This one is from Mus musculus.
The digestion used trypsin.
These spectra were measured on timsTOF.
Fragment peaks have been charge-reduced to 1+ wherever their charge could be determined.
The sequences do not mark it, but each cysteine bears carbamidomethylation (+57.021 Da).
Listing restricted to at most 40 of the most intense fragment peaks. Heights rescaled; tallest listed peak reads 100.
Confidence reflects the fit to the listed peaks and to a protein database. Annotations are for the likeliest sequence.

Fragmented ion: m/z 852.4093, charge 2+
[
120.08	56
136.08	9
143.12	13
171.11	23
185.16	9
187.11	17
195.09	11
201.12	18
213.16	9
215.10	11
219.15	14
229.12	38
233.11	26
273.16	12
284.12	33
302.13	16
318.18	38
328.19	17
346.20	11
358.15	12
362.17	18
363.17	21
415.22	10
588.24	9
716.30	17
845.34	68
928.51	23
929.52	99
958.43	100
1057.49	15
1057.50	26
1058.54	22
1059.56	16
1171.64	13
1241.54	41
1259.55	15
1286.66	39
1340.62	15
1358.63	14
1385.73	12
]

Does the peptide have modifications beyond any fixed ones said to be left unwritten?
No, none to report.

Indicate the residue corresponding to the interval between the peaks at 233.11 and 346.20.
A difference of 113.09 is observed; it matches leucine or isoleucine (L/I), residue mass 113.08.

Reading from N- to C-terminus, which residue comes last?
That is valine (V).

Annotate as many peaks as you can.
233.11 y2 +DV, 346.20 y3 +L, 1059.56 y10, 195.09 b2 +GH, 358.15 b3 +Y, 588.24 b5 +TE, 716.30 b7 +GA, 845.34 b8 +E, 958.43 b9 +L, 1057.49 b10 +V, 1259.55 b12 +DS, 1358.63 b13 +V, 215.10 y2-18, 328.19 y3-18, 1241.54 b12-18, 1340.62 b13-18, 185.16 internal-LV-28, 187.11 internal-SV, 201.12 internal-LD-28, 213.16 internal-LV, 229.12 internal-LD, 284.12 internal-VDS-18, 302.13 internal-VDS, 415.22 internal-LVDS, 136.08 imm Y

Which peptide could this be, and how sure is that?
GHYTEGAELVDSVLDV
How sure: 0.99

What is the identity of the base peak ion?
m/z 958.43 is assigned as b9, that is, the first 9 residues (GHYTEGAEL), charge 1+.